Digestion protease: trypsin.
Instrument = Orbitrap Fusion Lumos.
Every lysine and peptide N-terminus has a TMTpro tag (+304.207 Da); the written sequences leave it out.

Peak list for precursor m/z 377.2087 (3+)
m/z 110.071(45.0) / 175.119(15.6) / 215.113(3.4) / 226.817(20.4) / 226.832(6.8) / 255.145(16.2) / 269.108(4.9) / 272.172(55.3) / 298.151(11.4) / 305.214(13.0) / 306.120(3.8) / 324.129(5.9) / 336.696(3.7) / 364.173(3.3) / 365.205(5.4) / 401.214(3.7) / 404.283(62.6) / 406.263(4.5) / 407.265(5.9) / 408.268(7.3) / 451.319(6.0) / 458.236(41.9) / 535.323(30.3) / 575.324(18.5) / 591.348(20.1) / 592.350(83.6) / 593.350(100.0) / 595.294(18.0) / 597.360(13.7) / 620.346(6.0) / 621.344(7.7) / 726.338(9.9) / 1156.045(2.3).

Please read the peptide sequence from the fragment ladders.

With a charge of 3+, the precursor at m/z 377.2087 amounts to 1128.604 Da as a neutral molecule.

y ions in order from the C-terminus, measured from water plus a proton (19.018):
y1 175.119: +156.101 = R
y2 272.172: +97.053 = P
y3 401.214: +129.042 = E
y4 458.236: +57.022 = G
y5 595.294: +137.058 = H
y6 726.338: +131.044 = M
Interval from the last y ion to the full peptide (MH+): 403.27 = V with the terminal +304.21

Series: b; read from: N-terminus; start: a proton (1.007):
b1 404.283: +403.276 = V with the terminal +304.21
b2 535.323: +131.040 = M

Assigned peptide VMHGEPR, theoretical mass 1128.603 Da.

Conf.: 0.99
Ion assignments: 175.119: y1, 272.172: y2, 401.214: y3, 458.236: y4, 595.294: y5, 298.151: y5++, 726.338: y6, 404.283: b1, 535.323: b2, 336.696: b3++, 365.205: b4++, 255.145: y2-NH3, 269.108: MH internal, 306.120: HGE-H2O internal, 324.129: HGE internal, 110.071: immonium H, 305.214: cleaved tag